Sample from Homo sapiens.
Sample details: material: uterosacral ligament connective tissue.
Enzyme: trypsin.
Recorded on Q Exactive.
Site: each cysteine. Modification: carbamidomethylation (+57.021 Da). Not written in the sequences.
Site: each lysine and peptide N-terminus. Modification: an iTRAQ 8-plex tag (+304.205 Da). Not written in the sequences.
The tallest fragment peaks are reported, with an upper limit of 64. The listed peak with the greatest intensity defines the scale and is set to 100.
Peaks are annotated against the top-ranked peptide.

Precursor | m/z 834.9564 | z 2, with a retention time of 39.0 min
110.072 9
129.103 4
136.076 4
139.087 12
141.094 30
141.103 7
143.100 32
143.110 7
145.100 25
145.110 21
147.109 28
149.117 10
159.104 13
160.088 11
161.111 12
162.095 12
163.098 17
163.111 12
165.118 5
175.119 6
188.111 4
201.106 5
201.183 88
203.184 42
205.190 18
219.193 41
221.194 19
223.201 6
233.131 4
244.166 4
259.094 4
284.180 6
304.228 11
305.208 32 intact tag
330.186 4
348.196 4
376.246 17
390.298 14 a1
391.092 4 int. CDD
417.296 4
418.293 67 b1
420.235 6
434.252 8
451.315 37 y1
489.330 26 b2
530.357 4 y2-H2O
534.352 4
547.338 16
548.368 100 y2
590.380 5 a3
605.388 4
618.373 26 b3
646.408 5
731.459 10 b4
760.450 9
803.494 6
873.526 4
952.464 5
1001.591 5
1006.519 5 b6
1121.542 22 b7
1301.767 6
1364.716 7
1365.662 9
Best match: IAELCDDPK
Match probability: 0.99
Other candidates: none close
Modifications: only the fixed ones
Elemental formula: C58[13C]14H121N17[15N]2O23S
Calculated mass: 1667.9014 Da
Error: -1.9 ppm
Backbone bonds with an ion: 7 of 8
Protein match: Vinculin (VCL, P18206)
Residues: 418-426
Protein's organism: Homo sapiens